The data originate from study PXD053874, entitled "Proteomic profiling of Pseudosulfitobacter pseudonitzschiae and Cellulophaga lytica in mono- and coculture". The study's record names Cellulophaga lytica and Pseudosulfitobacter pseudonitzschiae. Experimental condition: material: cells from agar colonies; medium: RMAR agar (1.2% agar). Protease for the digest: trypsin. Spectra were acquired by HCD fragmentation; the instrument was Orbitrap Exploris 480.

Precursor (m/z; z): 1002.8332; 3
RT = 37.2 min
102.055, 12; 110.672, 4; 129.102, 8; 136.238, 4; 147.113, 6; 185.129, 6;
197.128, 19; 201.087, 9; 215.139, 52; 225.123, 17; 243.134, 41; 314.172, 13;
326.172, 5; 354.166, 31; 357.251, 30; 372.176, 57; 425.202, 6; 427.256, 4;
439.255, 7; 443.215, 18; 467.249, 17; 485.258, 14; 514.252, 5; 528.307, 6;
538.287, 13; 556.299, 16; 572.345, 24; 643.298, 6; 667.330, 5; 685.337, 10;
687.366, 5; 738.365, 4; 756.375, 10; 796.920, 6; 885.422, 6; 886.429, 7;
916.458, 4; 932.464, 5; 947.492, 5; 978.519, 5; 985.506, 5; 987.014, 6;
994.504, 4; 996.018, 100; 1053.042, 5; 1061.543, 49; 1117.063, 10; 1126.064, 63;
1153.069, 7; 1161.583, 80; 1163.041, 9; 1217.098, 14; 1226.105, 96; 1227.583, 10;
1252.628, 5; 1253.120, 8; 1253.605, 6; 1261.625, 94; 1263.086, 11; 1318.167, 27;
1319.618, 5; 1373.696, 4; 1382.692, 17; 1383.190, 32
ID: EIELAEAEMPGLMSLREEYKDSQPLK, probability 0.99
Calculated monoisotopic mass: 3005.4726 Da
Precursor mass error: +1.7 ppm
Source protein: Adenosylhomocysteinase (ahcY, F0RE81)
Stretches of unproven order: E1-I2, G11-M13, S14-E18, Y19-K20, S22-Q23, P24-L25
Fragment matches: 996.018 (y17++); 1226.105 (y21++); 1261.625 (y22++); 1161.583 (y20++); 1126.064 (y19++); 372.176 (b3); 215.139 (a2); 1061.543 (y18++); 243.134 (b2); 1383.190 (y24++ isotope); 354.166 (b3-H2O); 357.251 (y3); 1318.167 (y23++); 572.345 (y5); 443.215 (int ELAE); 225.123 (b2-H2O); 1382.692 (y24++); 467.249 (b4-H2O); 556.299 (b5); 1217.098 (y21-H2O++); 485.258 (b4); 538.287 (b5-H2O); 314.172 (int ELA); 102.055 (a1); 685.337 (b6); 756.375 (b7); 1117.063 (y19-H2O++); 201.087 (int AE); 1253.120 (y22-NH3++); 129.102 (y1-H2O); 1153.069 (y20-NH3++); 886.429 (b8 isotope); 147.113 (y1); 885.422 (b8); 528.307 (a5); 185.129 (int LA); 987.014 (y17-H2O++); 796.920 (y13++); 947.492 (y16++); 687.366 (y6); 667.330 (b6-H2O); 1053.042 (y18-NH3++); 1252.628 (y22-H2O++); 978.519 (y8); 1373.696 (y24-H2O++); 738.365 (b7-H2O); 427.256 (int IELA)